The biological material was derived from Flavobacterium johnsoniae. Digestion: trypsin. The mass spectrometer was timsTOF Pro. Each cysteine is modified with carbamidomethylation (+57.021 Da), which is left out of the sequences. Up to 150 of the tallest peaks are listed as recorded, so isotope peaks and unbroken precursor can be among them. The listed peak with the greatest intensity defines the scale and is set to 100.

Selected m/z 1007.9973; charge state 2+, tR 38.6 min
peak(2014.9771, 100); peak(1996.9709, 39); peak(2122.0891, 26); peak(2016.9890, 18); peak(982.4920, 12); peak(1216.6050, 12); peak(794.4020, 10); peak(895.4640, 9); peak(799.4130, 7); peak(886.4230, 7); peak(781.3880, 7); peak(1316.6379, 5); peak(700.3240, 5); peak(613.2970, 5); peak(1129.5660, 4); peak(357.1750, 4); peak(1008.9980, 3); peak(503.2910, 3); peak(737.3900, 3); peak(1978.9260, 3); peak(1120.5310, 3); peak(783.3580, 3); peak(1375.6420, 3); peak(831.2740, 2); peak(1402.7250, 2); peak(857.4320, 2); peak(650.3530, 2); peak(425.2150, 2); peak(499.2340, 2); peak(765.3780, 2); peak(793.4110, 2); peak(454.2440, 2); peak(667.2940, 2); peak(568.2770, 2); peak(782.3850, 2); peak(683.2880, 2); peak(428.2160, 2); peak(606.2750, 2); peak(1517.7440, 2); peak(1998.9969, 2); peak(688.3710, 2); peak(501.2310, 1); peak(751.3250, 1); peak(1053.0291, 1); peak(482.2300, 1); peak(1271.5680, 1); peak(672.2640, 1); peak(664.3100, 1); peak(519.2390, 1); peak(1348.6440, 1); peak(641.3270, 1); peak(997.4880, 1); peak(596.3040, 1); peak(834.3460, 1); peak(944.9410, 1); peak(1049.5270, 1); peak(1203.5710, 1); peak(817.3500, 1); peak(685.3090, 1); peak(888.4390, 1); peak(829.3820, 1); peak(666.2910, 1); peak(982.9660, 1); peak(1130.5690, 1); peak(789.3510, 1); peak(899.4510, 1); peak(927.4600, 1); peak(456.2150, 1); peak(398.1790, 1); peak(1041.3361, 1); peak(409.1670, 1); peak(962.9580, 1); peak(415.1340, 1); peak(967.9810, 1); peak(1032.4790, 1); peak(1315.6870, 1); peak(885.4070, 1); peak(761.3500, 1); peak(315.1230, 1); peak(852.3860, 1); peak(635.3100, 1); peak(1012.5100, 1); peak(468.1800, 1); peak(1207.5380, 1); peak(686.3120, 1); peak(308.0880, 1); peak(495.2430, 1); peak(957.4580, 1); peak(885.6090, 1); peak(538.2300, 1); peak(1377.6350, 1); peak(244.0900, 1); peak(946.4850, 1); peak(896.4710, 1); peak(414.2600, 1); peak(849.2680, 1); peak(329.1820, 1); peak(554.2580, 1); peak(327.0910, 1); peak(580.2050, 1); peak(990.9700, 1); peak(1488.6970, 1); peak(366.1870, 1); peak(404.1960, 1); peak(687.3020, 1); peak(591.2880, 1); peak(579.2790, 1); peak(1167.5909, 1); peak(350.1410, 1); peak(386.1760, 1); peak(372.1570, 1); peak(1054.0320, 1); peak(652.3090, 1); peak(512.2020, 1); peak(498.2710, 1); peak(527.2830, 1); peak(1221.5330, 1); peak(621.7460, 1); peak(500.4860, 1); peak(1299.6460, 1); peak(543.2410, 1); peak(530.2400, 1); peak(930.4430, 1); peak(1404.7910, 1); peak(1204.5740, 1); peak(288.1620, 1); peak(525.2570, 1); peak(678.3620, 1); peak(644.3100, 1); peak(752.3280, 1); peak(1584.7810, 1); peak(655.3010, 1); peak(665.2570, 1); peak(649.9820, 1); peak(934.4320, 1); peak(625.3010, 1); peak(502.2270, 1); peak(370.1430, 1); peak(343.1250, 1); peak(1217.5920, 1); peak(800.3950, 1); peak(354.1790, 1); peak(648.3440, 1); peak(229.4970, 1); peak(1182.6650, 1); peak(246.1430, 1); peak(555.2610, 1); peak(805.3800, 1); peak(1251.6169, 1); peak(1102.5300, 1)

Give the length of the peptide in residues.
The peptide is 19 residues long.

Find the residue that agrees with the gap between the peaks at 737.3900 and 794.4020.
Taking the difference yields 57.0120, in agreement with glycine (G), residue mass 57.0215.

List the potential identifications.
{"LDQAANSVSFSTGSFNTLR": "99%"}

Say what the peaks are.
a3	329.18
b3	357.18
b4	428.22
b5-NH3	482.23
y4	503.29
b6	613.30
y5	650.35
b7-NH3	683.29
b7	700.32
y6	737.39
b8-H2O	781.39
b8-H2O isotope	782.39
y7	794.40
y17-NH3²⁺	885.41
b9	886.42
y8	895.46
y8 isotope	896.47
y9	982.49
b11-H2O	1102.53
b11	1120.53
y10	1129.57
y10 isotope	1130.57
b12-H2O	1203.57
b12-H2O isotope	1204.57
y11	1216.61
y12	1315.69
prec	2014.98